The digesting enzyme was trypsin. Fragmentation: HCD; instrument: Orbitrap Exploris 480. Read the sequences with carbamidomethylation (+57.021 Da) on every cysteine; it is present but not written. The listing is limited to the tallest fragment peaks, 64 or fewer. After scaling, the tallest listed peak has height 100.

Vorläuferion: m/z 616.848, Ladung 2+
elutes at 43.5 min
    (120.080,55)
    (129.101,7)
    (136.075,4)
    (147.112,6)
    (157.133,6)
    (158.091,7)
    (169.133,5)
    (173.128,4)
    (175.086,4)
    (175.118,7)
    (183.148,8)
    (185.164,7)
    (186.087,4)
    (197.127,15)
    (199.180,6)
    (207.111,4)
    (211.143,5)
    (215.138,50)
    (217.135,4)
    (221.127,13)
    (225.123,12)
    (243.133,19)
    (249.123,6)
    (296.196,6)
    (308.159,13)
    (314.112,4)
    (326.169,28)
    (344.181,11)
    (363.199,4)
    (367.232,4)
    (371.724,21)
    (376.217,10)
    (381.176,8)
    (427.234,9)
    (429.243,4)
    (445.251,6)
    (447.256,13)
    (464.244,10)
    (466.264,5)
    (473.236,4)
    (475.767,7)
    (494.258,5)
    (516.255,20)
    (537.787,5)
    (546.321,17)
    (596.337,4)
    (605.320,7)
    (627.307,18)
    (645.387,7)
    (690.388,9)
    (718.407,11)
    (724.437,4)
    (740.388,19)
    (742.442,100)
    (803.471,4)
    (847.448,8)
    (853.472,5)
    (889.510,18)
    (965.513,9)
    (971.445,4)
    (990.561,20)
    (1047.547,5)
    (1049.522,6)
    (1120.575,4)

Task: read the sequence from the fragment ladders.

The precursor ion (m/z 616.848, charge 2+) has a neutral mass of 1231.681 Da.

From the C-terminus, the y series, with water plus one proton (19.018) as its origin:
y1 147.112: +128.094 = K
y3 376.217: +229.105 = a mass that would fit Q + T
y4 447.256: +71.039 = A
y5 546.321: +99.065 = V
y6 645.387: +99.066 = V
y7 742.442: +97.055 = P
y8 889.510: +147.068 = F
y9 990.561: +101.051 = T
Spacing between the final y ion and MH+: 242.13 = a mass that would fit E + L/I, or K + N

b ions read from the N-terminal end; the starting point is a proton (1.007):
b2 243.133: +242.126 = a mass that would fit E + L/I, or K + N
b3 344.181: +101.048 = T

Partial sequence: [242.126 Da]TFPVVA[229.105 Da]K.

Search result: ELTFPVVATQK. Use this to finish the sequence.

EL accounts for the 242.126 gap (calc. 242.127).
TQ accounts for the 229.105 gap (calc. 229.106).
Calculated mass 1231.681 Da; observed 1231.681 Da.

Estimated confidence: confident, 99%
Peak labels:
| m/z | ion |
|---|---|
| 120.08 | Imm-F |
| 129.10 | y1-H2O |
| 147.11 | y1 |
| 169.13 | PV-CO internal |
| 197.13 | PV internal |
| 215.14 | a2 |
| 221.13 | TF-CO internal |
| 225.12 | b2-H2O |
| 243.13 | b2 |
| 249.12 | TF internal |
| 296.20 | PVV internal |
| 326.17 | b3-H2O |
| 344.18 | b3 |
| 367.23 | PVVA internal |
| 371.72 | y7++ |
| 376.22 | y3 |
| 429.24 | y4-H2O |
| 447.26 | y4 |
| 473.24 | b4-H2O |
| 546.32 | y5 |
| 596.34 | PVVATQ internal |
| 645.39 | y6 |
| 724.44 | y7-H2O |
| 742.44 | y7 |
| 889.51 | y8 |
| 990.56 | y9 |